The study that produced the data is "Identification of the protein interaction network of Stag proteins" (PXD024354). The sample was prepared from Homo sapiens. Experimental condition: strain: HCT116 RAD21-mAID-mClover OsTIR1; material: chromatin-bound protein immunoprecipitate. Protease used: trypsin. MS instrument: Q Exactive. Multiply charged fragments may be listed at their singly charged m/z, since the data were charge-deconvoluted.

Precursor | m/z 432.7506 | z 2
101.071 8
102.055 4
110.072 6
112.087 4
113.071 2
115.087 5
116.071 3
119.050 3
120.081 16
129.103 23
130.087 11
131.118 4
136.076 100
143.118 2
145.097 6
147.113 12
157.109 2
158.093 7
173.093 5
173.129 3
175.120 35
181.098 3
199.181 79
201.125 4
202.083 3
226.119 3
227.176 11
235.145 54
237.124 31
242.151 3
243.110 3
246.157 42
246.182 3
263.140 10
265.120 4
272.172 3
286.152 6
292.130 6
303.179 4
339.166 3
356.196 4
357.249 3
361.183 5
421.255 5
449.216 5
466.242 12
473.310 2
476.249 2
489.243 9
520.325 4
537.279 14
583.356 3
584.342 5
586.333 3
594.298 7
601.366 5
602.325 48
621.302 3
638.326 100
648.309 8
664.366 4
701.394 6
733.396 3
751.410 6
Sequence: LITAYQR
Assignment confidence: 99%
Lower-ranked matches: none in contention
Observed mass: 863.487 Da
Peak assignments: 175.120 [y1]; 303.179 [y2]; 466.242 [y3]; 537.279 [y4]; 638.326 [y5]; 751.410 [y6]; 227.176 [b2]; 157.109 [y1-H2O]; 158.093 [y1-NH3]; 286.152 [y2-NH3]; 449.216 [y3-NH3]; 621.302 [y5-NH3]; 733.396 [y6-H2O]; 199.181 [a2]; 145.097 [internal TA-CO]; 173.093 [internal TA]; 292.130 [internal YQ]; 101.071 [immonium Q]; 112.087 [immonium R-NH3]; 136.076 [immonium Y]